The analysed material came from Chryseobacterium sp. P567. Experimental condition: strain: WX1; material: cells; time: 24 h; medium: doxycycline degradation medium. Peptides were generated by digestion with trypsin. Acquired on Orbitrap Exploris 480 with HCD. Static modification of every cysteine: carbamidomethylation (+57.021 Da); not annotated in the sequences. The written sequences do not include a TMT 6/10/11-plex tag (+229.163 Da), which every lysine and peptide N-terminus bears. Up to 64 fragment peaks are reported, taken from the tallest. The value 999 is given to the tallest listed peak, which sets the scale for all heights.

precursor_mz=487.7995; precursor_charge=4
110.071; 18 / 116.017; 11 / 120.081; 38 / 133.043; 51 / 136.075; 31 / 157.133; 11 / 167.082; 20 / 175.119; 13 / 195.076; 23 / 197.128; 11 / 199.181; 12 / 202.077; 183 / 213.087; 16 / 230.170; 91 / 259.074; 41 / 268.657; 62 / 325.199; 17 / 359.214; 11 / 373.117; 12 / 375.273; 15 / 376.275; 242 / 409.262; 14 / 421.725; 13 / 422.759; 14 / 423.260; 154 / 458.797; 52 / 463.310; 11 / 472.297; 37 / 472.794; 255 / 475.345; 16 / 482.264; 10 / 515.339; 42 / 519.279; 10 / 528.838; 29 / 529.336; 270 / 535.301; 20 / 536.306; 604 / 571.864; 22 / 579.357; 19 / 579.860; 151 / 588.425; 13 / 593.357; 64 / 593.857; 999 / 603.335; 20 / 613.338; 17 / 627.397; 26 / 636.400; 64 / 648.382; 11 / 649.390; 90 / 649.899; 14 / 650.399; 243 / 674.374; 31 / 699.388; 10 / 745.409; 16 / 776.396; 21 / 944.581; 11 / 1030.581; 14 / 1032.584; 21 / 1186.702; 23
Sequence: EKEVLELICK (secure)
Mods: only the fixed ones; Elemental formula: C79[13C]12H157N16[15N]3O24S; Precursor error: +0.3 ppm; Intensity explained: 72%; Source protein: Response regulator transcription factor (EU348_02975, A0A411DIT1); Location: 163-172; Order not fixed by the main ion series: K2-E3
Identified fragments: 376.275 -> y1; 536.306 -> y2; 268.657 -> y2²⁺; 649.390 -> y3; 325.199 -> y3²⁺; 359.214 -> b1; 423.260 -> b3²⁺; 944.581 -> b4; 472.794 -> b4²⁺; 529.336 -> b5²⁺; 1186.702 -> b6; 593.857 -> b6²⁺; 650.399 -> b7²⁺; 519.279 -> y2-NH3; 133.043 -> imm C(cam); 230.170 -> tag ion